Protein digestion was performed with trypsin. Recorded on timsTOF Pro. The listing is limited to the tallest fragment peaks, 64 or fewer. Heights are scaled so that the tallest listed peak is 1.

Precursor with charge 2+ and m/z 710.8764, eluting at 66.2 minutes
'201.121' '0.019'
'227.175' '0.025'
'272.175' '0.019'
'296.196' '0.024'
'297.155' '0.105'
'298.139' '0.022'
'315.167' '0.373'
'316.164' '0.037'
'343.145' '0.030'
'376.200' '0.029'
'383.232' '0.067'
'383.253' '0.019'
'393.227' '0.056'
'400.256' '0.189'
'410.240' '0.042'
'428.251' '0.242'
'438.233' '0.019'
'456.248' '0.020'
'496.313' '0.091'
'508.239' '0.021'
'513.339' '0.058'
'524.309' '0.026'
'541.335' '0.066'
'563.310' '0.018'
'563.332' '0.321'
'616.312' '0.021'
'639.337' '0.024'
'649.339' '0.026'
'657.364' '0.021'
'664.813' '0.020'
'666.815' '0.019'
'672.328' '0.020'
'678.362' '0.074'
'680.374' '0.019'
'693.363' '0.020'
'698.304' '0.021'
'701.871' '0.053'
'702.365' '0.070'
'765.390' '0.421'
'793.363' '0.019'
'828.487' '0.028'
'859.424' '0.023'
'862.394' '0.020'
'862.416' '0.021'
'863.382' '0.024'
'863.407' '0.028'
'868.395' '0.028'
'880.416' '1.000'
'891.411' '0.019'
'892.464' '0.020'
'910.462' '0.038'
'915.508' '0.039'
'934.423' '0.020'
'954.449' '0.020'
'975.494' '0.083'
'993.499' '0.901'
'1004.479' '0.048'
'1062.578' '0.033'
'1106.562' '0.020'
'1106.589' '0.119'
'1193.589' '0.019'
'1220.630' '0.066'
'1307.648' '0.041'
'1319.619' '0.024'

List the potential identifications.
LSNIIDSN[Deamidated]GLAFR [firm, 99%]

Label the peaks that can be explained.
  201.121 b2
  227.175 int(II)
  297.155 b3-H2O
  298.139 b3-NH3
  315.167 b3
  376.200 y3-NH3
  393.227 y3
  400.256 a4
  410.240 b4-H2O
  428.251 b4
  456.248 int(NIID)
  513.339 a5
  524.309 b5-NH3
  541.335 b5
  563.332 y5
  639.337 b6-NH3
  678.362 y6
  701.871 prec-H2O++
  702.365 prec-NH3++
  765.390 y7
  862.416 y8-H2O
  863.382 y8-NH3
  880.416 y8
  975.494 y9-H2O
  993.499 y9
  1106.589 y10
  1220.630 y11
  1307.648 y12

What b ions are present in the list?
b2, b3, b4 and b5.

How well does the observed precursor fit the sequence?
Using the theoretical m/z of 710.8752, one obtains an error of +1.7 ppm.

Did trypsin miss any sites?
Zero missed sites.